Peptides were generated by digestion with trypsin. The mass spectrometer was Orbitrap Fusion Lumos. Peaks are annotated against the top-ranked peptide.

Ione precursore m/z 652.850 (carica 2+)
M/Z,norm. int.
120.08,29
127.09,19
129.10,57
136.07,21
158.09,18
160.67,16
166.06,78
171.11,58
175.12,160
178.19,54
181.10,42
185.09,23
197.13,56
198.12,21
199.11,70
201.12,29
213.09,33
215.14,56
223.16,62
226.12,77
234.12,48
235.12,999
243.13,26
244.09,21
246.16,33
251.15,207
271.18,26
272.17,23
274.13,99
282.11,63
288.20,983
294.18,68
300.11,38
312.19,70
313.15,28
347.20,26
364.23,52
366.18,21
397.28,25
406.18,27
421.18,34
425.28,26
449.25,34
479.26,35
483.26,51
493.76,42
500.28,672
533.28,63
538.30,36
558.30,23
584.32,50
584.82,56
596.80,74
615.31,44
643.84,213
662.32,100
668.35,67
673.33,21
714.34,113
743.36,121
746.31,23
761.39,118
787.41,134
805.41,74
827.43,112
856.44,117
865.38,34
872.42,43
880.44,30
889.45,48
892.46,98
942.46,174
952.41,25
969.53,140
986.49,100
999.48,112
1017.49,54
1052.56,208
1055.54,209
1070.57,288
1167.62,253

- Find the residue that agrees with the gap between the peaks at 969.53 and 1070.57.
  The step is 101.04; threonine (T) has residue mass 101.05 and matches it.

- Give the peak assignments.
  175.12 → y1
288.20 → y2
500.28 → y4
615.31 → y5
743.36 → y6
856.44 → y7
969.53 → y8
1070.57 → y9
1167.62 → y10
584.32 → y10 2+
235.12 → b2
449.25 → b4
805.41 → b7
1017.49 → b9
158.09 → y1-NH3
271.18 → y2-NH3
483.26 → y4-NH3
1052.56 → y9-H2O
787.41 → b7-H2O
999.48 → b9-H2O
643.84 → precursor-H2O 2+
171.11 → int PT-CO
181.10 → int PT-H2O
185.09 → int DP-CO
197.13 → int TL-H2O
199.11 → int PT
213.09 → int DP
215.14 → int TL
244.09 → int QD
294.18 → int PTL-H2O
312.19 → int PTL
584.82 → y10 2+ isotope

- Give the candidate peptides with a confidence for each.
  HPTLLQDPDLR [secure]

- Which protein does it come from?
  Sorting nexin-2 (SNX2, O60749), residues 249 to 259.

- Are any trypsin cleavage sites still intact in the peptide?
  No, none.

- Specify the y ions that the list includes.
  y1, y2, y4, y5, y6, y7, y8, y9 and y10.

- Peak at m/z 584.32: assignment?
  The m/z 584.32 peak is y10 2+, meaning the last 10 residues (PTLLQDPDLR), charge 2+.